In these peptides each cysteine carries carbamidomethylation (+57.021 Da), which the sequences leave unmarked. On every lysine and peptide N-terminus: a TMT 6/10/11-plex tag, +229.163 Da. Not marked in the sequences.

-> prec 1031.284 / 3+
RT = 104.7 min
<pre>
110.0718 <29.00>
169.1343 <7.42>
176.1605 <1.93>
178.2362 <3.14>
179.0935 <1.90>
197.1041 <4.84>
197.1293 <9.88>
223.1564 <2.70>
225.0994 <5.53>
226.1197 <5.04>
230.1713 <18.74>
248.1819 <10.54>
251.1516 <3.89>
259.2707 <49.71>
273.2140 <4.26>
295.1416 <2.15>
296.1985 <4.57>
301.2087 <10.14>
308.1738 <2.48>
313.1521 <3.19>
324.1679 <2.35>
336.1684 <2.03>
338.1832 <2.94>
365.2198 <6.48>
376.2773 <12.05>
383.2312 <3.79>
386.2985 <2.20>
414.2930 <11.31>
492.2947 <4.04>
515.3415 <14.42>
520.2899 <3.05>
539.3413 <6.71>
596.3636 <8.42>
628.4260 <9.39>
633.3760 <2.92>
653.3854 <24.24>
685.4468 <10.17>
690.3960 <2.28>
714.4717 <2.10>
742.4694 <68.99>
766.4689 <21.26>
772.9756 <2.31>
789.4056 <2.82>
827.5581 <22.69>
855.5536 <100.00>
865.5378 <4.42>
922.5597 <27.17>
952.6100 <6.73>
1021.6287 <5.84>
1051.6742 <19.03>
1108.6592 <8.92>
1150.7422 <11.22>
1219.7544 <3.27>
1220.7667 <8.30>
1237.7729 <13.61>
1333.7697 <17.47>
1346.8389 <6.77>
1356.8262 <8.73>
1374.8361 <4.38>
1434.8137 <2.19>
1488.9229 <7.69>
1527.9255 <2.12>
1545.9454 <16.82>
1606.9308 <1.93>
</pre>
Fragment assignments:
- 110.0718: immonium H
- 169.1343: PV-CO internal
- 197.1041: SH-CO internal
- 197.1293: PV internal
- 223.1564: HL-CO internal
- 225.0994: SH internal
- 226.1197: PQ internal
- 230.1713: cleaved tag
- 251.1516: HL internal
- 273.2140: a1
- 295.1416: PQS-H2O internal
- 296.1985: PVV internal
- 301.2087: b1
- 308.1738: HLG internal
- 313.1521: PQS internal
- 324.1679: VSH internal
- 338.1832: SHL internal
- 376.2773: y1
- 383.2312: PVVS internal
- 386.2985: a2
- 414.2930: b2
- 515.3415: b3
- 520.2899: PVVSH internal
- 539.3413: y2
- 596.3636: y3
- 628.4260: b4
- 633.3760: PVVSHL internal
- 653.3854: y4
- 685.4468: b5
- 714.4717: a6
- 742.4694: b6
- 766.4689: y5
- 772.9756: b14^2
- 827.5581: a7
- 855.5536: b7
- 865.5378: y6
- 922.5597: y7
- 952.6100: b8
- 1021.6287: y8
- 1051.6742: b9
- 1108.6592: y9
- 1150.7422: b10
- 1237.7729: b11
- 1333.7697: y11
- 1346.8389: a12
- 1356.8262: b12-H2O
- 1374.8361: b12
- 1434.8137: y12
Candidate: ALTLGGIPVVSHLGLTPQSVGVLGGYK
Chance of being right: 0.99
Modifications: only the fixed ones | Elemental formula: C137[13C]8H241N33[15N]2O38 | Bonds covered: 24 of 26 | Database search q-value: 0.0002 | Source protein: 3-methyl-2-oxobutanoate hydroxymethyltransferase (panB, P52996)

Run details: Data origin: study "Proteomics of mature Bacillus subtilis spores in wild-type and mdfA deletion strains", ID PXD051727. This sample is of Bacillus subtilis PY79 origin. Conditions of this sample: strain: PY79; material: mature spores; extract: high pH reversed-phase peptide fraction; fraction: 8. The digesting enzyme was trypsin. Instrument = Orbitrap Fusion.